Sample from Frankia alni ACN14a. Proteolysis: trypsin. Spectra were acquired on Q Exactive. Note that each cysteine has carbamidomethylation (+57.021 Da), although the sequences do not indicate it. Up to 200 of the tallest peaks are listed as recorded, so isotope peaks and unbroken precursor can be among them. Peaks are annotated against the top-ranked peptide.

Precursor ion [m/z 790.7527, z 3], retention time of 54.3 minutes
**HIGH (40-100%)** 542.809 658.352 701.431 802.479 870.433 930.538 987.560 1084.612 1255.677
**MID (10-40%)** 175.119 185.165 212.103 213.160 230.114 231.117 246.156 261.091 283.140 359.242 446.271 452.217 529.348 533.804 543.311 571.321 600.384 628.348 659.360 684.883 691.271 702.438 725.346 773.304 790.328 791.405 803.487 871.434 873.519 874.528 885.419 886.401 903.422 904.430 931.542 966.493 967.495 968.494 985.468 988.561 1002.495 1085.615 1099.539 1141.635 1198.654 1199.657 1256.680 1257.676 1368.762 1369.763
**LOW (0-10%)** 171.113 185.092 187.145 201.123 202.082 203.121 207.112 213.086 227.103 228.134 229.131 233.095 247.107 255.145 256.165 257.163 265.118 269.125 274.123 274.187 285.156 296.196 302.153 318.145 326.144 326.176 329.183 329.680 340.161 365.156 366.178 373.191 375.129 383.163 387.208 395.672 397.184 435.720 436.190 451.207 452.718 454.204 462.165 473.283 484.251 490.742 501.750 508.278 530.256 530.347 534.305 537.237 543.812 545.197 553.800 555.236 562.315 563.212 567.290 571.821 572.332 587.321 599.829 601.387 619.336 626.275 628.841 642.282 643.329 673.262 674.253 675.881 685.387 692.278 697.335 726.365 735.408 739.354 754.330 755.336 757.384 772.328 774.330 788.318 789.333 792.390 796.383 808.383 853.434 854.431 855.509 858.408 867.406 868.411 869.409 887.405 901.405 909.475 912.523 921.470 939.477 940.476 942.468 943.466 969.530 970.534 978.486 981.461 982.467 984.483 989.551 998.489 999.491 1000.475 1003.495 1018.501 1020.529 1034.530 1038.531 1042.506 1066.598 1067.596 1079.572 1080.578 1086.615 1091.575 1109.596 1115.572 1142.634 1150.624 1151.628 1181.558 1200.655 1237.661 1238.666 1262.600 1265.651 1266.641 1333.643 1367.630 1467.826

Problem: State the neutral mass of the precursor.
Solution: It comes to 2369.236 Da, via (m/z − 1.00728) × 3.

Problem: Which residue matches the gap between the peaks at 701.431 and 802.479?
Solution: A residue mass of 101.048, that of threonine (T), matches the observed gap of 101.048.

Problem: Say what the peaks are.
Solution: 175.12 is y1, 246.16 is y2, 359.24 is y3, 529.35 is y5, 600.38 is y6, 701.43 is y7, 802.48 is y8, 873.52 is y9, 930.54 is y10, 987.56 is y11, 1084.61 is y12, 542.81 is y12^2, 1141.64 is y13, 571.32 is y13^2, 1198.65 is y14, 599.83 is y14^2, 1255.68 is y15, 628.35 is y15^2, 1368.76 is y16, 684.88 is y16^2, 1467.83 is y17, 261.09 is b2, 375.13 is b3, 462.17 is b4, 563.21 is b5, 691.27 is b6, 903.42 is b8, 1002.50 is b9, 1115.57 is b10, 229.13 is y2-NH3, 855.51 is y9-H2O, 912.52 is y10-H2O, 1066.60 is y12-H2O, 533.80 is y12-H2O^2, 562.32 is y13-H2O^2, 1237.66 is y15-H2O, 619.34 is y15-H2O^2, 675.88 is y16-H2O^2, 989.55 is y22-H2O^2, 673.26 is b6-H2O, 772.33 is b7-H2O, 885.42 is b8-H2O, 886.40 is b8-NH3, 984.48 is b9-H2O, 985.47 is b9-NH3, 233.10 is a2, 171.11 is internal-IG, 185.17 is internal-VL-CO, 202.08 is internal-NS, 212.10 is internal-GGP, 213.16 is internal-VL, 228.13 is internal-QV, 230.11 is internal-TQ, 269.13 is internal-GGGP, 283.14 is internal-PGGA, 285.16 is internal-IGGG, 329.18 is internal-TQV, 530.35 is y5 iso1, 534.31 is y12-H2O^2 iso1, 543.31 is y12^2 iso1, 543.81 is y12^2 iso2, 571.82 is y13^2 iso1, 601.39 is y6 iso1, 685.39 is y16^2 iso1, 692.28 is b6 iso1, 702.44 is y7 iso1, 803.49 is y8 iso1, 874.53 is y9 iso1, 887.41 is b8-NH3 iso1, 904.43 is b8 iso1, 931.54 is y10 iso1, 988.56 is y11 iso1, 1003.50 is b9 iso1, 1067.60 is y12-H2O iso1, 1085.62 is y12 iso1, 1086.62 is y12 iso2, 1142.63 is y13 iso1, 1199.66 is y14 iso1, 1200.66 is y14 iso2, 1238.67 is y15-H2O iso1, 1256.68 is y15 iso1, 1257.68 is y15 iso2, 1369.76 is y16 iso1

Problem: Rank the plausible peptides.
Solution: MENSTQVLVIGGGPGGATTAGLLAR 99%

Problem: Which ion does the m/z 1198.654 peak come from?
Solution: Peak m/z 1198.654 -> y14: the last 14 residues (GGPGGATTAGLLAR), charge 1+.